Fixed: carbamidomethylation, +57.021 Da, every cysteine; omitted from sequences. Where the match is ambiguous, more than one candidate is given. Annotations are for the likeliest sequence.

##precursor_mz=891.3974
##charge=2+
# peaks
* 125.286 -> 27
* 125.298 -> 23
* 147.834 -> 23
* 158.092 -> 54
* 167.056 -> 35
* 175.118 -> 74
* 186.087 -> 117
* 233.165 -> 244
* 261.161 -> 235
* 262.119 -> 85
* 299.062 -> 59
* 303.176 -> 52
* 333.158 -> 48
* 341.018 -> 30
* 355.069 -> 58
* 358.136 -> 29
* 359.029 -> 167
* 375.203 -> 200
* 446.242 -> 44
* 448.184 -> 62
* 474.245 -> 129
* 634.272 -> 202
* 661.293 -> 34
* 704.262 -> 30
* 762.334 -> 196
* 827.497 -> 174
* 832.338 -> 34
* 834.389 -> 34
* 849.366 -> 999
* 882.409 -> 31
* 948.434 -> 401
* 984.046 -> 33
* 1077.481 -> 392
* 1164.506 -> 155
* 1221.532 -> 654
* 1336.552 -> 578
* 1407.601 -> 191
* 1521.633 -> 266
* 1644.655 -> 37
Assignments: 849.37 -> y8; 1221.53 -> y12; 1336.55 -> y13; 948.43 -> y9; 1077.48 -> y10; 1521.63 -> y15; 233.17 -> a2; 261.16 -> b2; 634.27 -> y6; 375.20 -> b3; 762.33 -> y7; 1407.60 -> y14; 1164.51 -> y11; 474.25 -> y5; 186.09 -> internal NA; 262.12 -> internal FN; 175.12 -> y1; 448.18 -> internal FNAD; 158.09 -> y1-NH3; 303.18 -> y3; 333.16 -> internal FNA; 446.24 -> b4; 832.34 -> y8-NH3; 882.41 -> p-H2O 2+; 358.14 -> internal NADG
Possible peptides:
1. IFNADGSEVSQCGNGAR, probability 99%
Precursor mass error: +0.2 ppm
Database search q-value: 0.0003
Protein: Diaminopimelate epimerase (dapF, A0ABD0BR43)
Protein's organism: Enterobacter cloacae
Observed mass: 1780.780 Da

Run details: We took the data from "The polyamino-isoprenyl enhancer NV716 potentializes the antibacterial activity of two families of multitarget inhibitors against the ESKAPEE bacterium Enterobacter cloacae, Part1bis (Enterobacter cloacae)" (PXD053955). The biological source of the sample is Enterobacter cloacae. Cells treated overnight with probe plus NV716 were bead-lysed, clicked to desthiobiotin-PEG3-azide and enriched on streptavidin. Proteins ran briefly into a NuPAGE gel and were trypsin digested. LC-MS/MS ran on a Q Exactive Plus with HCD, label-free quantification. Sample conditions: strain: ATCC 23355; material: cell lysate; extract: streptavidin enrichment of click-labelled proteins. Digestion: trypsin. Source instrument: Q Exactive Plus. Processing: isotope clusters collapsed and converted to charge 1; other peaks left as measured.